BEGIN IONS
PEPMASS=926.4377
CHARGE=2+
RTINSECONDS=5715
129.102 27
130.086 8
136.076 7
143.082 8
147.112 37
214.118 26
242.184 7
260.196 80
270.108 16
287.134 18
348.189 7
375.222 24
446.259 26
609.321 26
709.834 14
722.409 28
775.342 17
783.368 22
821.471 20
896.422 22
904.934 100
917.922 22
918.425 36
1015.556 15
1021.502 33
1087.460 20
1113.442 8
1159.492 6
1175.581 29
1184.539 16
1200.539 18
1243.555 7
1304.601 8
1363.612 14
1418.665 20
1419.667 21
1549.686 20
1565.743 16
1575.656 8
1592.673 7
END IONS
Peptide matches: {"(carb)-DKFNEC(cam)GHVLYADIK": 0.99}
Chemical formula: C81H122N22O26S | Matched intensity: 64% | Bonds covered: 11 of 14 | Measured neutral mass: 1850.861 Da
Peak assignments: 129.102: y1-18, 130.086: y1-17, 136.076: immonium Y, 147.112: y1, 242.184: y2-18, 260.196: y2, 270.108: b2-17, 287.134: b2, 348.189: internal-LYA, 375.222: y3, 446.259: y4, 609.321: y5, 709.834: y12^2+, 722.409: y6, 783.368: y13^2+, 821.471: y7, 917.922: prec-17^2+, 918.425: prec-17^2+ M+1, 1015.556: y9, 1113.442: b9-17, 1175.581: y10, 1243.555: b10, 1418.665: y12, 1419.667: y12 M+1, 1565.743: y13, 1575.656: b13-17, 1592.673: b13

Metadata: The sample under study is from Homo sapiens. Conditions of this sample: strain: LoVo. The protease here was trypsin. Fragmentation was carried out by HCD.